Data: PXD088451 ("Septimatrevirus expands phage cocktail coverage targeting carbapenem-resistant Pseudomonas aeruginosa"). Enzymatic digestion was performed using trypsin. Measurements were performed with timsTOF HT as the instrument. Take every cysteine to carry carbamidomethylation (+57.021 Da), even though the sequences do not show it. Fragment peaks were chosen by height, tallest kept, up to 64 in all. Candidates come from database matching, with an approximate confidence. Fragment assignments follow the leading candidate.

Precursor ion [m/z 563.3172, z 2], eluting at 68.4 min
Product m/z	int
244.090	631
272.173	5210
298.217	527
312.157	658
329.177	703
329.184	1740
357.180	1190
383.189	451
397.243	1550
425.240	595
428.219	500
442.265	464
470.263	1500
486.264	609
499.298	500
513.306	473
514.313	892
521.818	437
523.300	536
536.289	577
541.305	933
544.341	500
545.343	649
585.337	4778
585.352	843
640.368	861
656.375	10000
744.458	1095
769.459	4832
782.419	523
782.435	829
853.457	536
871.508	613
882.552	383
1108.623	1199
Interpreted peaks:
y2 272.17
y4 486.26
y5 585.34
y6 656.38
y7 769.46
y8 882.55
b3 244.09
b4 357.18
b5 470.26
b6 541.31
b7 640.37
a4 329.18
a5 442.27
a6 513.31
int VDP 312.16
Peptide call: AGDLLAVVDPR [99%]
PTMs: none
Calculated monoisotopic mass: 1124.6190 Da
Mass error: +0.8 ppm
Explained intensity: 71%
Bonds covered: 6 of 10
Measured neutral mass: 1124.620 Da